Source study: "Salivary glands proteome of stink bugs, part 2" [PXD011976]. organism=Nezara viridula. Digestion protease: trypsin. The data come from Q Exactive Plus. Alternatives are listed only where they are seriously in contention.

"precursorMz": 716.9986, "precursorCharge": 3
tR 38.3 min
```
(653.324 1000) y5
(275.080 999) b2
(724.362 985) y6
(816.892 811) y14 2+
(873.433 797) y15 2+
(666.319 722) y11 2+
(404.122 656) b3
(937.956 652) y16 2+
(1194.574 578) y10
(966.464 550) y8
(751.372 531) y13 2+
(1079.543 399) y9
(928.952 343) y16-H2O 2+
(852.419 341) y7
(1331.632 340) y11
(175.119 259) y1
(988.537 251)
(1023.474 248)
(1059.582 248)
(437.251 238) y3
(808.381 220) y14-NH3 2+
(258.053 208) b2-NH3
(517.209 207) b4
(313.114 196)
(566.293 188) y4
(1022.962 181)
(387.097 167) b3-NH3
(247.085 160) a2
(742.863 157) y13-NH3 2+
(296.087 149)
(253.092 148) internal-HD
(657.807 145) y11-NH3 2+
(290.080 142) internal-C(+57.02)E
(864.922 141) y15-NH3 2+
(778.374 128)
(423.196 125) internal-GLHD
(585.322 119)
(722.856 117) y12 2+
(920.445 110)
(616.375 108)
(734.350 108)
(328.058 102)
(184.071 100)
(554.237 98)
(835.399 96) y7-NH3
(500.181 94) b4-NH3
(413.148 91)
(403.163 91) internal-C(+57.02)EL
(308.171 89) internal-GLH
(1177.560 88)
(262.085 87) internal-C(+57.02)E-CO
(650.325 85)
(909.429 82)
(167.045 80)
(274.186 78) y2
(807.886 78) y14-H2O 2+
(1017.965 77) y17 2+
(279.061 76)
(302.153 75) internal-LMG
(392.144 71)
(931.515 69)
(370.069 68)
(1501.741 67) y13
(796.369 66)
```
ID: NC(+57.02)ELMGLHDLNQASEYVR
Match probability: 99%
Runners-up: n/a
Molecular formula: C89H141N27O31S2 | Error: +0.5 ppm | Bonds covered: 17 of 17 | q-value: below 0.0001 | Protein match: alpha-amylase (NEZAVI_LOCUS2885, A0A9P0EDS8) | Position in protein: 156-173 | Neutral mass: 2147.974 Da